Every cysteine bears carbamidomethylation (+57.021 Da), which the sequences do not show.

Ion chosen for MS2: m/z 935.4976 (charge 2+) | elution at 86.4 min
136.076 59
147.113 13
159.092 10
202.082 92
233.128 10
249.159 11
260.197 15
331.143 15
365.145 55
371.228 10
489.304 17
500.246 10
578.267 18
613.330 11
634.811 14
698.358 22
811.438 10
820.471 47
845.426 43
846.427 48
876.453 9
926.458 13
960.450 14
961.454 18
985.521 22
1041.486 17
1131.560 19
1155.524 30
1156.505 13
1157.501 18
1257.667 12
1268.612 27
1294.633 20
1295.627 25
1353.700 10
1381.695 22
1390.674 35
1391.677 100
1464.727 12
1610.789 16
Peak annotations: y1+ (147.113), y2+ (260.197), y11+ (1257.667), y14++ (820.471), b4+ (500.246), b5+ (613.330), b7+ (811.438), b8+ (926.458), b12++ (698.358), b14+ (1610.789), y3-NH3+ (371.228), b13-H2O+ (1464.727)
Interpretation: DDLRLPTDENLLSQIK
Probability correct: 0.99
Molecular formula: C80H136N22O29 | Error: -2.0 ppm | Intensity explained: 19% | Bonds covered: 8 of 15 | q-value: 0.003 | From protein: Eukaryotic translation initiation factor 5A (KK1_018520, A0A151TA75)

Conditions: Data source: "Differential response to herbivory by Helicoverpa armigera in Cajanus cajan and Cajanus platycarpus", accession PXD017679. The sample was obtained from Cajanus cajan. Leaf proteomes of pod borer susceptible Cajanus cajan and resistant wild relative Cajanus platycarpus are compared after Helicoverpa armigera herbivory. The design likely includes control and herbivore-fed leaves at time points such as 96 h. Recorded for this sample: material: leaf. Protease: trypsin. Mass spectrometer: Q Exactive HF.